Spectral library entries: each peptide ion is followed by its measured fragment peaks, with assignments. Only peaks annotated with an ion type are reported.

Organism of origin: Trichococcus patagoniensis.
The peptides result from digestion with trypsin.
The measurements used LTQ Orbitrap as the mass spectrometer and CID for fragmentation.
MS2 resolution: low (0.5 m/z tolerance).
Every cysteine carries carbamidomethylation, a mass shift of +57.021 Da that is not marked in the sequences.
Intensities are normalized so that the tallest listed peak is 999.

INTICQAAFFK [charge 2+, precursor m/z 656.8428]
441.15 51 y3
512.15 33 y4
543.22 42 y9^2
600.34 64 y10^2
647.69 999 p-H2O^2
801.25 32 b7
855.17 74 b8-NH3
871.27 305 y7
984.26 156 y8
1019.19 103 b9
1085.30 266 y9
1148.29 27 b10-H2O
1166.31 65 b10
1199.33 43 y10
Conf.: high

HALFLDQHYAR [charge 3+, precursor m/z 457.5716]
209.15 407 b2
246.25 166 y2
273.56 119 y4^2
337.60 482 y5^2
386.23 106 y6-H2O^2
391.21 196 y3-H2O
395.42 105 y6^2
409.16 338 y3
525.14 257 y8^2
546.28 211 y4
581.94 999 y9^2
617.19 402 y10^2
697.34 716 b6
789.30 134 y6
825.35 217 b7
Conf.: high